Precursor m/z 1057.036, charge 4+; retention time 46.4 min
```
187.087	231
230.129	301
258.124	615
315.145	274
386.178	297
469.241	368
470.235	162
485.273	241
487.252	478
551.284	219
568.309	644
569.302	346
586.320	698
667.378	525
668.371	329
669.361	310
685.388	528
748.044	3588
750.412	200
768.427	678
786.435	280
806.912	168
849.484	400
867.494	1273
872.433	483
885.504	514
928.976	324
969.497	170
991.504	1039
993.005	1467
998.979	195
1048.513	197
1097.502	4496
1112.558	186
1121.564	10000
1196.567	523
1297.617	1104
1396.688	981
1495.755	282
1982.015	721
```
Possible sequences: {"[Acetyl]-WRQLIEKGPQYGSLERAWGAIMTEADKVSELHQEVK": "60%"}
Observed mass: 4224.115 Da
Peaks accounted for:
y20^2 1121.564
y20^3 748.044
y18^2 993.005
AW internal 258.124
y15^2 872.433
y16^2 928.976
AW-28 internal 230.129
AWG internal 315.145
y4-18 485.273
y8 969.497
y14^2 806.912

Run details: The sample comes from Homo sapiens. The proteins were cleaved with trypsin. Ions fragmented via HCD.